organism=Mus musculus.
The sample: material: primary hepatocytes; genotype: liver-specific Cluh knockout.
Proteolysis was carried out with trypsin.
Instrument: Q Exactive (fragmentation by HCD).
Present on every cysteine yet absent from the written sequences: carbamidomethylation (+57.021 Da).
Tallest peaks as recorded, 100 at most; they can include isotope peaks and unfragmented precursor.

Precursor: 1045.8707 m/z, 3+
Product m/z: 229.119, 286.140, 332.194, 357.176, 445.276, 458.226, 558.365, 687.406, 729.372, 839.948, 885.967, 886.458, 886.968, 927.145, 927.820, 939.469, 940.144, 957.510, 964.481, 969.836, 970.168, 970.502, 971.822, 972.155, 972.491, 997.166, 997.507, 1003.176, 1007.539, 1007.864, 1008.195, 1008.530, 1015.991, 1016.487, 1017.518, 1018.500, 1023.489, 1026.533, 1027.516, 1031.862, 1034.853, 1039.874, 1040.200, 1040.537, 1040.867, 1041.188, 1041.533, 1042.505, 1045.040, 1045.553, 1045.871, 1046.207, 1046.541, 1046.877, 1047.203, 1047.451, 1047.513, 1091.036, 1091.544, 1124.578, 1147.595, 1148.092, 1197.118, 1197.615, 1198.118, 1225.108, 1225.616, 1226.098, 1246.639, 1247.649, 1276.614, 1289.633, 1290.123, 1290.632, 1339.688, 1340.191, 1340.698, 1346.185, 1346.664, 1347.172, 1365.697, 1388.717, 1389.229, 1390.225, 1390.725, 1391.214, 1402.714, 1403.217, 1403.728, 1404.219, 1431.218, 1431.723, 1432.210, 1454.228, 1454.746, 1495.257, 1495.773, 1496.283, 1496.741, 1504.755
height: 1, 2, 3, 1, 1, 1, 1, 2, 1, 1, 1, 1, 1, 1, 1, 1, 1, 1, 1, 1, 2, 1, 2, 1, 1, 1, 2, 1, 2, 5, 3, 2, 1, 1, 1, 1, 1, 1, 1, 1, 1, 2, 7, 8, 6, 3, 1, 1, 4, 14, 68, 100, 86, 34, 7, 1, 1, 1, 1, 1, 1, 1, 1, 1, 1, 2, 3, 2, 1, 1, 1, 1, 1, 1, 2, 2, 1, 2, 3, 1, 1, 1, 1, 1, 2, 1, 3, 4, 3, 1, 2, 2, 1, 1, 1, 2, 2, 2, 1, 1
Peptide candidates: {"DLGATWVVLGHSERRHVFGESDELIGQK": "firm, 99%"}
Formula: C138H215N41O43
Calculated mass: 3134.5897 Da
Error: +0.2 ppm
Matched intensity: 82%
Cleavages seen: 17 of 27
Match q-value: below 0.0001
Source protein: Triosephosphate isomerase (Tpi1, P17751)
Protein's organism: Mus musculus
Precursor neutral mass: 3134.590 Da
Ions assigned:
mz,ion
332.194,y3
445.276,y4
558.365,y5
687.406,y6
1018.500,y9
885.967,y15²⁺
1091.036,y19²⁺
1147.595,y20²⁺
1197.118,y21²⁺
1246.639,y22²⁺
1339.688,y23²⁺
1390.225,y24²⁺
1454.228,y26²⁺
969.836,y26³⁺
229.119,b2
286.140,b3
357.176,b4
458.226,b5
1365.697,b13
957.510,b17²⁺
1225.108,b22²⁺
1289.633,b23²⁺
1346.185,b24²⁺
1402.714,b25²⁺
1431.218,b26²⁺
1495.257,b27²⁺
1504.755,b14-NH3
1039.874,p-H2O³⁺
1040.200,p-NH3³⁺
1045.871,p³⁺
970.168,y26³⁺ isotope
970.502,y26³⁺ 2nd isotope
1040.537,p-NH3³⁺ isotope
1040.867,p-NH3³⁺ 2nd isotope
1046.207,p³⁺ isotope
1046.541,p³⁺ 2nd isotope
1046.877,p³⁺ 3rd isotope
1091.544,y19²⁺ isotope
1148.092,y20²⁺ isotope
1197.615,y21²⁺ isotope
1198.118,y21²⁺ 2nd isotope
1225.616,b22²⁺ isotope
1340.191,y23²⁺ isotope
1340.698,y23²⁺ 2nd isotope
1390.725,y24²⁺ isotope
1403.217,b25²⁺ isotope
1403.728,b25²⁺ 2nd isotope
1404.219,b25²⁺ 3rd isotope
1431.723,b26²⁺ isotope